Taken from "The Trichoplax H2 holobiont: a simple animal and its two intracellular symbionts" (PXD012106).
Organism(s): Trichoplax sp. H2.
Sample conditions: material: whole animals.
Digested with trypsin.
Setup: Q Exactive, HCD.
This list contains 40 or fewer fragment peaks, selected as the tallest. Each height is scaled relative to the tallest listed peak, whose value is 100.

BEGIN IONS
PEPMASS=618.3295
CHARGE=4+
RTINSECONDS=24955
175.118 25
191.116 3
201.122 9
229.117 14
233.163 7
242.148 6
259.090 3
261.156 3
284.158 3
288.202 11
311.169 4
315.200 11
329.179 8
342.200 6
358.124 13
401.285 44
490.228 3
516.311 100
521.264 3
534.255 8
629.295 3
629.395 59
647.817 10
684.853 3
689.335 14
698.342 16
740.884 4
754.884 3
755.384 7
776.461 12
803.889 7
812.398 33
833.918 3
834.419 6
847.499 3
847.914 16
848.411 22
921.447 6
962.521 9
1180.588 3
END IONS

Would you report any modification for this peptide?
None to report.

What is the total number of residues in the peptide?
22 residues long.

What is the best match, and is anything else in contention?
AGLSSEKQEHINTLDAFLDLIR, probability 0.99

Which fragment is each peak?
y(1) 175.118, y(2) 288.202, y(3) 401.285, y(4) 516.311, y(5) 629.395, y(5)(2+) 315.200, y(6) 776.461, y(7) 847.499, y(8) 962.521, b(3) 242.148, b(4) 329.179, b(10)(2+) 534.255, b(11) 1180.588, b(12)(2+) 647.817, b(13)(2+) 698.342, b(14)(2+) 754.884, b(15)(2+) 812.398, b(16)(2+) 847.914, b(17)(2+) 921.447, b(4)-H2O 311.169, b(13)-H2O(2+) 689.335, b(15)-NH3(2+) 803.889, int. LS 201.122, int. LD 229.117, int. FL-CO 233.163, int. FL 261.156, int. LDL 342.200, b(16)(2+) isotope 848.411

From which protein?
Amino acid transporter (TRIADDRAFT_50710, B3S4X3, Trichoplax adhaerens), residues 138 to 159.